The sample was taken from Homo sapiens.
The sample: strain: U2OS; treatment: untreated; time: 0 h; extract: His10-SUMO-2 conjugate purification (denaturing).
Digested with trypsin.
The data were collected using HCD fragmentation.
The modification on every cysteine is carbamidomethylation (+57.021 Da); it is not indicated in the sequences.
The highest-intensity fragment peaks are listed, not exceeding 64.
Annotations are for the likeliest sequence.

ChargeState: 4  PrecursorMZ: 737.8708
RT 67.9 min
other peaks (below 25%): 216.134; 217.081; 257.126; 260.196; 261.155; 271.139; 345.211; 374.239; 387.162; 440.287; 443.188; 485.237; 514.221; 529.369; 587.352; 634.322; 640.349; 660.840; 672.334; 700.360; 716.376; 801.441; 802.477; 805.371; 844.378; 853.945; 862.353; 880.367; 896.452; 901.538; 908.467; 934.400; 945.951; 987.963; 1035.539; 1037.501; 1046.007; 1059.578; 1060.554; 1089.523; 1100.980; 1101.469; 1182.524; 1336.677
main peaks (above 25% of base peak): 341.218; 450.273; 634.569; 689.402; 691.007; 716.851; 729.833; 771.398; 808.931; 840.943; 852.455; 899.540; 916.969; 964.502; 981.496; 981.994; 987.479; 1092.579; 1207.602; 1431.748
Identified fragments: 260.196 = y2, 529.369 = y5, 689.402 = y6, 802.477 = y7, 899.540 = y8, 450.273 = y8++, 1059.578 = y9, 1431.748 = y12, 716.376 = y12++, 808.931 = y14++, 852.455 = y15++, 916.969 = y16++, 981.496 = y17++, 1046.007 = y18++, 1089.523 = y19++, 700.360 = b7, 771.398 = b8, 987.479 = b10, 908.467 = y16-NH3++, 1037.501 = y18-NH3++, 485.237 = b10-H2O++, 640.349 = internal PICGLV, 981.994 = y17++ isotope
Putative IDs:
- VSKPSNSASEEESGKPFQCPICGLVIK (prob. 0.99)
Modifications: only the fixed ones
Mass error: +4.1 ppm
Intensity explained: 44%
Protein: Zinc finger protein 827 (ZNF827, Q17R98)
Position in protein: 358-384
Observed mass: 2947.454 Da
Stretches of unproven order: V1-S7, G14-K15, P16-Q18, G23-V25, I26-K27